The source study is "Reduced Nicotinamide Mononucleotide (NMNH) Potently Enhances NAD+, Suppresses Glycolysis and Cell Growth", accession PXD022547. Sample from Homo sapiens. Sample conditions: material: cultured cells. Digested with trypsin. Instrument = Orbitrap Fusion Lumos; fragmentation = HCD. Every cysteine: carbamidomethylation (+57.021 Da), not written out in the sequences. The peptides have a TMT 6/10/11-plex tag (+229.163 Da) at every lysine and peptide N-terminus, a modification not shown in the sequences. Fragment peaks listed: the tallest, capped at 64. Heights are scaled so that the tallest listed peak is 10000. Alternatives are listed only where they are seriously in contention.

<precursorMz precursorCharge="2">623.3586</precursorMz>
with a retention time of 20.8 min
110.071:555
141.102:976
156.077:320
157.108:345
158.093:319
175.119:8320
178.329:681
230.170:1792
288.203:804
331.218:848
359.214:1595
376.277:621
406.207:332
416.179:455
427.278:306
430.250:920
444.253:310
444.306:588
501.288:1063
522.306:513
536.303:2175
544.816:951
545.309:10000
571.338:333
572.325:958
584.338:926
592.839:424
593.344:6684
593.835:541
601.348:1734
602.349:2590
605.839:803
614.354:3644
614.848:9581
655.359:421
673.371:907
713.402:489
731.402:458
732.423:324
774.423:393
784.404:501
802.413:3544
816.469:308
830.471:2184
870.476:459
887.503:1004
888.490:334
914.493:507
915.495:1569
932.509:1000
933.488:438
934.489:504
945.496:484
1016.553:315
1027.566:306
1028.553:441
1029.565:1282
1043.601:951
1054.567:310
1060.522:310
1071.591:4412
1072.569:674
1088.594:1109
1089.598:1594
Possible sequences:
  EAAATEIRR (99%)
Elemental formula: C49[13C]4H93N16[15N]O17 | Theoretical neutral mass: 1244.7040 Da | Precursor mass error: -1.1 ppm | Intensity explained: 53% | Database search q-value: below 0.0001 | Observed mass: 1244.703 Da
Ion assignments: 614.848 precursor-NH3²⁺; 175.119 y1; 1071.591 b8; 614.354 precursor-H2O²⁺; 802.413 b6; 536.303 b8²⁺; 230.170 tag ion; 359.214 b1; 915.495 b7; 501.288 b3; 887.503 y8; 572.325 b4; 1043.601 a8; 430.250 b2; 673.371 b5; 331.218 y2; 444.306 y3; 784.404 b6-H2O; 870.476 y8-NH3; 655.359 b5-H2O; 774.423 a6; 157.108 y1-H2O; 158.093 y1-NH3; 1054.567 b8-NH3; 444.253 y8²⁺; 816.469 y7; 427.278 y3-NH3